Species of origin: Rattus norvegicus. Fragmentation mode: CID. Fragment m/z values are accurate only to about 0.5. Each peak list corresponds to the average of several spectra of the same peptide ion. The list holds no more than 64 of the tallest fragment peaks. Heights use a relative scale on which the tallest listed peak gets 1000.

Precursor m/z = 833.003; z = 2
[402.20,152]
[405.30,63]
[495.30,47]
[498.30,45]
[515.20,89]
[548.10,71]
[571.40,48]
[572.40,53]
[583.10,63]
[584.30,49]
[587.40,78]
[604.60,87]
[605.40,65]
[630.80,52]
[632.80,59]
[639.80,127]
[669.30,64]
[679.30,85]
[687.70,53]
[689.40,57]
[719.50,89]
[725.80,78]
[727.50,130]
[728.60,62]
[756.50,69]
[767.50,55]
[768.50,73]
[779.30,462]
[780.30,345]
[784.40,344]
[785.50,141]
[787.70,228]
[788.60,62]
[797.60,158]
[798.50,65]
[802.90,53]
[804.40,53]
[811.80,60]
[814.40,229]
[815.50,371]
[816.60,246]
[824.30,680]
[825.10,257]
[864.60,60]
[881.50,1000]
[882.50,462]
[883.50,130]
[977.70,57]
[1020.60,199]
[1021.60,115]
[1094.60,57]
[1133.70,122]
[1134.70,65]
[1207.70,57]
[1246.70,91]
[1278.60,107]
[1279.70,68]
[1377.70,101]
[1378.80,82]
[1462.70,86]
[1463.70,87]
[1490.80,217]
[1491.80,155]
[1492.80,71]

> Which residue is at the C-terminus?
Arginine [R].

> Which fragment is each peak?
571.40: y5
727.50: y7 +GV
881.50: y9 +PG
402.20: b3 +C(+57.02)LQ
515.20: b4 +L
1094.60: b10
1207.70: b11 +L
604.60: b11²⁺
1278.60: b12 +A
639.80: b12²⁺
1377.70: b13 +V
1490.80: b14 +L
1020.60: y10-NH3
1133.70: y11-NH3
1246.70: y12-NH3
756.50: a6
784.40: y8 or b6
824.30: prec-H2O²⁺
728.60: y7+i
882.50: y9+i
1021.60: y10-NH3+i
1134.70: y11-NH3+i
1279.70: b12+i
1378.80: b13+i
1491.80: b14+i

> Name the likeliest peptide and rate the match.
C(+57.02)LQLLRPGGVLAVLR (0.99)

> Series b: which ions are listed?
b3, b4, b10, b11, b12, b13 and b14.

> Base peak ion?
Peak at m/z 881.50, assigned y9: the last 9 residues (PGGVLAVLR), charge 1+.

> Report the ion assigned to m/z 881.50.
m/z 881.50 = y9; the last 9 residues (PGGVLAVLR), charge 1+.